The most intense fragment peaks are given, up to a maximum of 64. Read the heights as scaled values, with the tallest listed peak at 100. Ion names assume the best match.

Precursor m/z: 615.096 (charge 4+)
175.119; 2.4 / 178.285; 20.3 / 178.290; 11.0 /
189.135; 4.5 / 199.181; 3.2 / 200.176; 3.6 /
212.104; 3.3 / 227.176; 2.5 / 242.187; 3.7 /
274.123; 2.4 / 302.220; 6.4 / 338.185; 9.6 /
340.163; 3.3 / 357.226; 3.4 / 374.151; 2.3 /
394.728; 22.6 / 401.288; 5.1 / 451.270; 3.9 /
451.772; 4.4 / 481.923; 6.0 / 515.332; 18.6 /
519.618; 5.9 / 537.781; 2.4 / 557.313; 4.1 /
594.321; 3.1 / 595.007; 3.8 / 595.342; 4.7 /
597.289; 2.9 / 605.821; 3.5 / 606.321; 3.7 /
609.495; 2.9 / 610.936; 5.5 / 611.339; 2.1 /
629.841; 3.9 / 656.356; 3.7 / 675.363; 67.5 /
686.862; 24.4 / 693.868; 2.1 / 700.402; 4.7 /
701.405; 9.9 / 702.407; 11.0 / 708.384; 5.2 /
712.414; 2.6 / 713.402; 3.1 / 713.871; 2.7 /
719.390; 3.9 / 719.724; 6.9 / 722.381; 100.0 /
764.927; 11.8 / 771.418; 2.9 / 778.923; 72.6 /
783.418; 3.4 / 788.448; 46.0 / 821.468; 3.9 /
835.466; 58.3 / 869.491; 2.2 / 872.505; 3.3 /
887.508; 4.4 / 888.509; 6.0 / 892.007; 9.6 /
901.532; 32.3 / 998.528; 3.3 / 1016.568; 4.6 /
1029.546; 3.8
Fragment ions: 189.14 = y1; 199.18 = internal LL-CO; 227.18 = internal LL; 274.12 = internal IC[+57.0215]; 302.22 = y2; 338.19 = y5^2+; 374.15 = internal C[+57.0215]NV; 394.73 = y6^2+; 401.29 = y3; 451.27 = y7^2+; 451.77 = y7^2+ iso1; 481.92 = b14^3+; 515.33 = y4; 519.62 = b15^3+; 537.78 = b10^2+; 557.31 = b16^3+; 594.32 = b11^2+; 595.01 = b17^3+; 595.34 = b17^3+ iso1; 629.84 = b12^2+; 675.36 = y5; 686.86 = b13^2+; 712.41 = y13-NH3^2+; 713.87 = b14-NH3^2+; 719.39 = b20^3+; 719.72 = b20^3+ iso1; 722.38 = b14^2+; 771.42 = y6-NH3; 778.92 = b15^2+; 783.42 = b7; 788.45 = y6; 835.47 = b16^2+; 892.01 = b17^2+; 901.53 = y7
Match: LGSQFHIPHGLANALLIC[+57.0215]NVIR[+14.0157], 90%
Elemental formula: C111H181N33O28S | Monoisotopic mass: 2456.3475 Da | Matched intensity: 78% | Cleavages seen: 13 of 21 | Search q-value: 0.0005 | Protein match: Bifunctional aldehyde-alcohol dehydrogenase AdhE (adhE, P0A9Q8) | Neutral mass: 2456.355 Da | Order taken from the database: L1-I7, P8-G10

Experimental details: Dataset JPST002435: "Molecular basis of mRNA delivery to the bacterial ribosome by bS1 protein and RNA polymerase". The sample was taken from Escherichia coli. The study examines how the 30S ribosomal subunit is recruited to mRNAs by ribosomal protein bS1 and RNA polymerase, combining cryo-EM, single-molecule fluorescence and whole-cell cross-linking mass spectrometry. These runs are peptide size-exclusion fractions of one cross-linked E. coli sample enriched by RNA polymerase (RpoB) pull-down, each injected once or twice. The sample: fraction: peptide SEC fraction 6. The proteins underwent trypsin digestion. Data were collected with HCD fragmentation on Orbitrap Fusion Lumos.